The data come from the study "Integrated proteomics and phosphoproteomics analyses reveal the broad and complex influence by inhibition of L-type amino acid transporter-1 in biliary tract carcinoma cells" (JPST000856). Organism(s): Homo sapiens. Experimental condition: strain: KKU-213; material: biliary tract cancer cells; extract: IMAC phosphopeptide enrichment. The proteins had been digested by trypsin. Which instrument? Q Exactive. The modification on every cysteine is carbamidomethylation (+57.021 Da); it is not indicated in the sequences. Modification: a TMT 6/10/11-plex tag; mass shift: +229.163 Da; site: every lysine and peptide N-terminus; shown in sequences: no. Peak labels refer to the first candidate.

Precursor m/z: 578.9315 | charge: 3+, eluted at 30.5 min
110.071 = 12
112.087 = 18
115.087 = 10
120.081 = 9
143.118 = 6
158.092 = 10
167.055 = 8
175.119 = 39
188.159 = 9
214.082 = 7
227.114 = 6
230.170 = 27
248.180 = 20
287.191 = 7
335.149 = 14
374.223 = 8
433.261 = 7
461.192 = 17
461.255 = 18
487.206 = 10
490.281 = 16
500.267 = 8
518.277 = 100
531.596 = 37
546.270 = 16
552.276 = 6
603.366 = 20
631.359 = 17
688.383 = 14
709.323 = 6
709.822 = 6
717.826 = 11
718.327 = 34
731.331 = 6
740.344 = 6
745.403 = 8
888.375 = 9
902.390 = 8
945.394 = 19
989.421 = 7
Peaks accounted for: 175.119 = y1; 335.149 = y2; 287.191 = b1; 374.223 = b2; 461.255 = b3; 518.277 = b4; 631.359 = b5; 688.383 = b6; 745.403 = b7; 158.092 = y1-NH3; 500.267 = b4-H2O; 433.261 = a3; 490.281 = a4; 603.366 = a5; 546.270 = parent-H3PO4+++; 112.087 = imm R-NH3; 230.170 = tag ion
Putative peptide: GSSGLGGGSSRTS[Phospho]CR (prob. 0.30); GSSGLGGGSS[Phospho]RTSCR (prob. 0.25); GSSGLGGGS[Phospho]SRTSCR (prob. 0.25); GSSGLGGGSSRT[Phospho]SCR (prob. 0.20)
Too few site-determining ions to place the modification firmly.
From protein: Keratin, type I cytoskeletal 17 (KRT17, Q04695)
Species: Homo sapiens